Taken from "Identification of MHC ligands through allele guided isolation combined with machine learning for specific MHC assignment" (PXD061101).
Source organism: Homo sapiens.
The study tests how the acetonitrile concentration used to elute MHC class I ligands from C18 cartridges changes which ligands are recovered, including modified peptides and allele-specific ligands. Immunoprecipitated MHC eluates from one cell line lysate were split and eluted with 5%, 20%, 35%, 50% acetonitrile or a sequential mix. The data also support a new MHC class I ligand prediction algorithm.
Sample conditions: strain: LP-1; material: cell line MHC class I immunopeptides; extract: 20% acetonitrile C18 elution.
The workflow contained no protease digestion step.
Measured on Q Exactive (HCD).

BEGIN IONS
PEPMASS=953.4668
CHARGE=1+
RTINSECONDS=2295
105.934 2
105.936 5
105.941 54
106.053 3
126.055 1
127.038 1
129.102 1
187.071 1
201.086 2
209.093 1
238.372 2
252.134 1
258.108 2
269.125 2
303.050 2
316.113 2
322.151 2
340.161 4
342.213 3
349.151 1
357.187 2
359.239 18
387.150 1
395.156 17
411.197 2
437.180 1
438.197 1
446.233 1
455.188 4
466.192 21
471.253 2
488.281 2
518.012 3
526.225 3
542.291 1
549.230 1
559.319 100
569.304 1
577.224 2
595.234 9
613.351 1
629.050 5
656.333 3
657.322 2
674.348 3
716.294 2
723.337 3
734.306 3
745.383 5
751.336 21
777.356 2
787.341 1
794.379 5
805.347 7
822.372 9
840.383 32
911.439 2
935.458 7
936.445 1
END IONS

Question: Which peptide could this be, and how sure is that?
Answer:
  [-17.0265]-QPADAERAL, probability 0.99

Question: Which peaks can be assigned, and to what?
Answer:
m/z 187.071: internal-AD
m/z 201.086: internal-AE
m/z 209.093: b2
m/z 252.134: a3
m/z 258.108: internal-ADA
m/z 316.113: internal-DAE
m/z 357.187: internal-AER
m/z 359.239: y3
m/z 387.150: internal-ADAE
m/z 395.156: b4
m/z 438.197: a5
m/z 466.192: b5
m/z 471.253: y4-17
m/z 488.281: y4
m/z 542.291: y5-17
m/z 559.319: y5
m/z 577.224: b6-18
m/z 595.234: b6
m/z 656.333: y6-18
m/z 657.322: y6-17
m/z 674.348: y6
m/z 723.337: a7
m/z 734.306: b7-17
m/z 745.383: y7
m/z 751.336: b7
m/z 794.379: a8
m/z 805.347: b8-17
m/z 822.372: b8
m/z 935.458: p-18
m/z 936.445: p-17

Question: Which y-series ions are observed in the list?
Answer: y3, y4, y5, y6 and y7.

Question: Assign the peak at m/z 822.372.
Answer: m/z 822.372 is assigned as b8, that is, the first 8 residues (QPADAERA), charge 1+.

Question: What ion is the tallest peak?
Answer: Identity of m/z 559.319: y5 - the last 5 residues (AERAL), charge 1+.

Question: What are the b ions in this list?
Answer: b2, b4, b5, b6, b7 and b8.